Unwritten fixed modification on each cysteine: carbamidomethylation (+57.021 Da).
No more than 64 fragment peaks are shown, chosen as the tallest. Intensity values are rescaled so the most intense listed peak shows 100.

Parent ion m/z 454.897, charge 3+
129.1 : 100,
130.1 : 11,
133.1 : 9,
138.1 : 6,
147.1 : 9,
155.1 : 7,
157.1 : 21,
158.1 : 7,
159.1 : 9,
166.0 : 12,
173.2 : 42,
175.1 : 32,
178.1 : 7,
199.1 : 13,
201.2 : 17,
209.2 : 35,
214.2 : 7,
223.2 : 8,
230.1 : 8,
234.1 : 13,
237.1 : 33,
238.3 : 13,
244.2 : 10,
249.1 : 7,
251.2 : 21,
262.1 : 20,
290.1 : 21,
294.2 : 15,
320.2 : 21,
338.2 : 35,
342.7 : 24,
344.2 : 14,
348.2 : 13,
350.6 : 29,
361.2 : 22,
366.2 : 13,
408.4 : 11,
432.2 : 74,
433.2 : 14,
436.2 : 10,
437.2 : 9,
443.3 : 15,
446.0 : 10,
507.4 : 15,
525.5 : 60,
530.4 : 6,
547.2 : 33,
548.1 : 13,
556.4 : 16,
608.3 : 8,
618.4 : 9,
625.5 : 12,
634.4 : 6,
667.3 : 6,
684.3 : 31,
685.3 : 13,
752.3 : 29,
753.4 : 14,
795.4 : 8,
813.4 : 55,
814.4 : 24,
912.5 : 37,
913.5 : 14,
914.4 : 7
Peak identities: 432.2 is y4, 525.5 is y9^2+, 813.4 is y7, 173.2 is a2, 912.5 is y8, 547.2 is y5, 175.1 is y1, 684.3 is y6, 342.7 is y6^2+, 814.4 is y7 iso1, 361.2 is y3, 157.1 is y1-H2O, 201.2 is b2, 913.5 is y8 iso1, 344.2 is y3-NH3, 433.2 is y4 iso1, 685.3 is y6 iso1, 548.1 is y5 iso1, 625.5 is y11^2+, 795.4 is y7-H2O, 667.3 is y6-NH3
Matches: {"LSLHVEHDAGER": "99%"}
Molecular formula: C57H91N19O20; Calculated mass: 1361.6688 Da; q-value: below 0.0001; Organism: Mycolicibacterium smegmatis

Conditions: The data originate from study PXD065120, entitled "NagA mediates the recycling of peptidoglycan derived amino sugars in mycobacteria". The specimen is from Mycolicibacterium smegmatis. Sample conditions: material: whole cells; medium: Middlebrook 7H9; time: mid-exponential phase (OD600 0.8); genotype: wild type. The proteins were cleaved with trypsin. Recorded on Orbitrap Fusion. Fragment masses are of low resolution, good to about 0.5 m/z.